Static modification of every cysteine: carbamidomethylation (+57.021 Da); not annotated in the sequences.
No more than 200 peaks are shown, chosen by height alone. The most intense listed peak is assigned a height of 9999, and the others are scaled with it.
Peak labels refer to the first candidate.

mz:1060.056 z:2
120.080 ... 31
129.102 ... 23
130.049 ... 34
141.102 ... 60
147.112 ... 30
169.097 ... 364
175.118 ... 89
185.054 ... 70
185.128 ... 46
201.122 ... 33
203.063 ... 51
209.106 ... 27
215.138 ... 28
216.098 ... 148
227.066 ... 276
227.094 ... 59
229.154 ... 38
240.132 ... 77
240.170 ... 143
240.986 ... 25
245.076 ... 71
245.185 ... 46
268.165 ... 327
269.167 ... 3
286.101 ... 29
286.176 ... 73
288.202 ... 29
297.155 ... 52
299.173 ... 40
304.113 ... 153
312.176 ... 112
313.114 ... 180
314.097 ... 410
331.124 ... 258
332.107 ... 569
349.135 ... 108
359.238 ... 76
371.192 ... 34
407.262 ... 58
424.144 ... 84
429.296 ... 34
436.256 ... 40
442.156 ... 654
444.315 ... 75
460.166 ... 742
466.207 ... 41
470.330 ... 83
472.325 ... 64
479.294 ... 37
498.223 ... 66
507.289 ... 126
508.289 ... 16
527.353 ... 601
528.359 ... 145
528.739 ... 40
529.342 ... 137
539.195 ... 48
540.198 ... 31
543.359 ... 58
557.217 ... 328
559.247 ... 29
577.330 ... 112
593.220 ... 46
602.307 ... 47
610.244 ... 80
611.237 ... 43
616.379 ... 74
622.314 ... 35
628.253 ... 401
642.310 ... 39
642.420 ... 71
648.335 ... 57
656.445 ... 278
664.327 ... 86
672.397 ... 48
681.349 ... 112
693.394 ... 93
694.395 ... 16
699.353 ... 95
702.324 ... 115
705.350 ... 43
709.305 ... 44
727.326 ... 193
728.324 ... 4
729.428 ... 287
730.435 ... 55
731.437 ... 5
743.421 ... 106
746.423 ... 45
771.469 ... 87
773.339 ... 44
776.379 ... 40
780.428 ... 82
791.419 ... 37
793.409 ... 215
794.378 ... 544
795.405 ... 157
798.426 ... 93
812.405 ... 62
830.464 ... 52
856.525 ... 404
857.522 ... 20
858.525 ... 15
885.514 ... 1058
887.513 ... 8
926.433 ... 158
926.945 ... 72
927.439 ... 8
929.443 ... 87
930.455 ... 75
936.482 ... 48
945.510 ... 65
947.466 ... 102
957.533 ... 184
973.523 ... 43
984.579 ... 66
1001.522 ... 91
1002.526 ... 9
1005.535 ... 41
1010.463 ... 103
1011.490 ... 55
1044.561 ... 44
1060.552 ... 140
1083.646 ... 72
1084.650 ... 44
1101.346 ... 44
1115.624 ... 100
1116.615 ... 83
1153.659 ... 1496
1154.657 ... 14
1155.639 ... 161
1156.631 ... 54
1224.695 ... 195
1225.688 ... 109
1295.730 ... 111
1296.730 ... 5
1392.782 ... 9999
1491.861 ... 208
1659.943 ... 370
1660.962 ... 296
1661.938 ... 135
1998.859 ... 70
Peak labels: 130.049: b1; 141.102: int PA-CO; 169.097: int PA; 175.118: y1; 185.128: int IA; 216.098: int SQ; 227.066: b2-H2O; 240.132: int PAA; 245.076: b2; 268.165: int PAV; 269.167: int PAV isotope; 288.202: y2; 297.155: int QPA; 304.113: a3; 313.114: int DSQ-H2O; 314.097: b3-H2O; 331.124: int DSQ; 332.107: b3; 359.238: y3; 436.256: int PAVPA; 442.156: b4-H2O; 460.166: b4; 472.325: y4; 507.289: int PAVPAA; 508.289: int PAVPAA isotope; 543.359: y5; 557.217: b5; 577.330: y11(2+); 610.244: b6-H2O; 611.237: b6-NH3; 628.253: b6; 656.445: y6; 709.305: b7-H2O; 727.326: b7; 728.324: b7 isotope; 746.423: y15(2+); 771.469: y7; 830.464: y17(2+); 957.533: y9; 1153.659: y11; 1154.657: y11 isotope; 1224.695: y12; 1225.688: y12 isotope; 1295.730: y13; 1296.730: y13 isotope; 1392.782: y14; 1491.861: y15; 1659.943: y17
Possible peptides:
- (ac)-SDSQPAVPAAPVGEDIALAIR [secure, 99%]
Modified residues: acetylation on the N-terminus | Chemical formula: C92H151N25O32 | Calculated monoisotopic mass: 2118.0957 Da | Explained intensity: 68% | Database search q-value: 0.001 | Protein: ABC transporter (APY09_06760, A0A0V8RT26) | Location: 2-22 | Neutral mass: 2118.097 Da | Order taken from the database: P11-V12, G13-E14

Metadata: organism=Schaalia odontolytica. The study asks how association with the ultrasmall epibiont Saccharibacteria (TM7) changes its host bacterium Schaalia odontolytica XH001 and its ability to induce periodontal inflammation. Cell wall proteomes of XH001 cultures with and without the TM7 epibiont (5 biological replicates each) were compared by nanoLC-MS/MS. Experimental condition: material: cell wall; medium: brain heart infusion (BHI) broth; time: 24 h growth; extract: mutanolysin-released cell wall proteins. Protein digestion was performed with trypsin. MS instrument: Orbitrap Fusion.